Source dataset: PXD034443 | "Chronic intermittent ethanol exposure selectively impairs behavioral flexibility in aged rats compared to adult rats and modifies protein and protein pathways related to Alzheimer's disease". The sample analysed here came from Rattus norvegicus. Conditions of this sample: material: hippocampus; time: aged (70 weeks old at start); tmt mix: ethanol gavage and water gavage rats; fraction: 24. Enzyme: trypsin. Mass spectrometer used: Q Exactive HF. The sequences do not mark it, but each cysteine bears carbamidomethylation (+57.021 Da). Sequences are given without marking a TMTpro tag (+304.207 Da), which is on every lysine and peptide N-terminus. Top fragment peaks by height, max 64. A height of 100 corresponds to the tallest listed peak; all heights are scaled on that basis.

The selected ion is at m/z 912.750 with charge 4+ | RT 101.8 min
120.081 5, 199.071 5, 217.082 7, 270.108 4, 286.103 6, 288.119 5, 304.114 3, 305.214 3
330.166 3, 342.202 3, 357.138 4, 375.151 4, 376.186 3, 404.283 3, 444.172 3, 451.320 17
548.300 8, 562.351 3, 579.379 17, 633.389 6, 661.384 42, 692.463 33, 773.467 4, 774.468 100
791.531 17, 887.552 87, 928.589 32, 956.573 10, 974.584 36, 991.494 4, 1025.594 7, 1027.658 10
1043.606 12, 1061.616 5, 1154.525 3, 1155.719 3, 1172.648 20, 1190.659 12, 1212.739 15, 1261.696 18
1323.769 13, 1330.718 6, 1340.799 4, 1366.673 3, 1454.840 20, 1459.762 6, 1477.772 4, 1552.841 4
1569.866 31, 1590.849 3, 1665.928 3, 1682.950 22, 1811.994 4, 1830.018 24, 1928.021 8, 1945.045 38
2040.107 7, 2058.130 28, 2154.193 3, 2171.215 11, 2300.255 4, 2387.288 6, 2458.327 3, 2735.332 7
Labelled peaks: 120.081: imm. F, 199.071: internal-SE-H2O, 217.082: internal-SE, 270.108: internal-SEA-H2O, 286.103: internal-SSE-H2O, 288.119: internal-SEA, 304.114: internal-SSE, 305.214: whole tag, 330.166: internal-SEL, 342.202: internal-LLD, 375.151: internal-SSEA, 376.186: internal-LDF, 451.320: y1, 548.300: b3, 562.351: y2-NH3, 579.379: y2, 633.389: a4, 661.384: b4, 692.463: y3, 774.468: b5, 791.531: y4, 887.552: b6, 928.589: y5, 956.573: b7-H2O, 974.584: b7, 1027.658: y6, 1043.606: b8-H2O, 1061.616: b8, 1155.719: y7, 1172.648: b9-H2O, 1190.659: b9, 1212.739: y8, 1261.696: b10, 1323.769: y9-NH3, 1330.718: b11-H2O, 1340.799: y9, 1454.840: y10, 1459.762: b12-H2O, 1477.772: b12, 1552.841: y11-NH3, 1569.866: y11, 1590.849: b13, 1665.928: y12-NH3, 1682.950: y12, 1811.994: y13-H2O, 1830.018: y13, 1928.021: y14-NH3, 1945.045: y14, 2040.107: y15-H2O, 2058.130: y15, 2154.193: y16-NH3, 2171.215: y16, 2300.255: y17, 2387.288: y18, 2458.327: y19
Top candidate: GEGILISSEASELLDFIDNQGQVHVIQK (confidence 99%)
Modified residues: only the fixed ones
Chemical formula: C149[13C]14H265N37[15N]4O52
Matched intensity: 96%
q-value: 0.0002
Source protein: Tubulin--tyrosine ligase (Ttl, Q9QXJ0)
Residues: 157-184
Residues whose order the peaks leave open: G1-G3